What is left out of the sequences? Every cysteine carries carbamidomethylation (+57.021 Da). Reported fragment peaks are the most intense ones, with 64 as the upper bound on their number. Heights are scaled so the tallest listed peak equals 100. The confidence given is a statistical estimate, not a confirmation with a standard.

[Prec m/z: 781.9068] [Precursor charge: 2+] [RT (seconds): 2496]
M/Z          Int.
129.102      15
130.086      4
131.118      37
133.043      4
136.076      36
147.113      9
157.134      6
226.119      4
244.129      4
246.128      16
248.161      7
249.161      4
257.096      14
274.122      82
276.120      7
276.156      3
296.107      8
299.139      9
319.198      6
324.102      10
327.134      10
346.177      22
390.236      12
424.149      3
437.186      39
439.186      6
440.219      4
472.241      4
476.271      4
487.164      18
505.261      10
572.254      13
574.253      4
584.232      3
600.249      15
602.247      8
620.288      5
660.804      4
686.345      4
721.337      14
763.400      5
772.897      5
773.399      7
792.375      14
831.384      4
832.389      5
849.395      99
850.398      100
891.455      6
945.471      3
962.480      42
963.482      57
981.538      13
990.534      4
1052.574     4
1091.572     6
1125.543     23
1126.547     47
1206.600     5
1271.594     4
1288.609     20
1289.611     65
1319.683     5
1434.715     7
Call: KDLDTVQTWSLEK (90%)
Monoisotopic mass: 1561.7988 Da
Intensity explained: 9%
Cleavages seen: 10 of 12
Protein match: Microtubule-actin cross-linking factor 1, isoforms 1/2/3/4 (Macf1, Q9QXZ0)
Residues the ladder does not order: T8-W9, S10-L11
Peak identities: 129.102 -> y1-H2O | 130.086 -> y1-NH3 | 147.113 -> y1 | 226.119 -> b2-H2O | 244.129 -> b2 | 276.156 -> y2 | 472.241 -> b4 | 476.271 -> y4 | 763.400 -> y6 | 772.897 -> prec-H2O++ | 773.399 -> prec-NH3++ | 891.455 -> y7 | 990.534 -> y8 | 1091.572 -> y9 | 1206.600 -> y10 | 1319.683 -> y11 | 1434.715 -> y12
Further peaks fit a co-eluting peptide: LCYYIGATDDAATK [z=2] - 248.161 -> y2 | 274.122 -> b2 | 319.198 -> y3 | 390.236 -> y4 | 437.186 -> b3 | 505.261 -> y5 | 600.249 -> b4 | 620.288 -> y6 | 721.337 -> y7 | 792.375 -> y8 | 849.395 -> y9 | 962.480 -> y10 | 1125.543 -> y11 | 1288.609 -> y12

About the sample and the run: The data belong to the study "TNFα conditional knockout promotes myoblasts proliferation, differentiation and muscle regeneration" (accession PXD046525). The sample was obtained from Mus musculus. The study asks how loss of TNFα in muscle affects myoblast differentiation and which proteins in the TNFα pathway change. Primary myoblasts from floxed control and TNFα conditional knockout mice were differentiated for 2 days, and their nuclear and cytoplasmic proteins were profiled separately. Sample conditions: material: primary myoblasts; genotype: floxed control (Tnf flox); time: 2 days differentiation; extract: nuclear protein fraction. The digest was prepared with trypsin. Mass spectrometer Orbitrap Exploris 480, fragmentation HCD.